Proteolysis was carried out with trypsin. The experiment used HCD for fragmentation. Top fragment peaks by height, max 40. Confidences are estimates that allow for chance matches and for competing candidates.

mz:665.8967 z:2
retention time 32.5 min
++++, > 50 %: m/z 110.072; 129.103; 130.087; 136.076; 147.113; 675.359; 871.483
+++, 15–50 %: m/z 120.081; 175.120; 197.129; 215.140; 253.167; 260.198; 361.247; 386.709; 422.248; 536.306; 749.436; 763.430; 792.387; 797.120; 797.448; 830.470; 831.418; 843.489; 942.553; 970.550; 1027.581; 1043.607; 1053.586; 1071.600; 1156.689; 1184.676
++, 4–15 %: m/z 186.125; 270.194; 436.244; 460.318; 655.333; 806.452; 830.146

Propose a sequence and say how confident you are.
- RQVFSGPVVTLK - 0.99

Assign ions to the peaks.
ion	m/z
y1+	147.11
y2+	260.20
y3+	361.25
y4+	460.32
b6+	675.36
b7++	386.71
b8+	871.48
b8++	436.24
b9+	970.55
b10+	1071.60
b10++	536.31
b11+	1184.68
y1-H2O+	129.10
y1-NH3+	130.09
b10-H2O+	1053.59
a8+	843.49
a9+	942.55
a10+	1043.61
a11+	1156.69
PV internal	197.13
TL internal	215.14
F immonium	120.08

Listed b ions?
b6, b7, b8, b9, b10 and b11.

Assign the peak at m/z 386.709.
m/z 386.709 is b7++: the first 7 residues (RQVFSGP), charge 2+.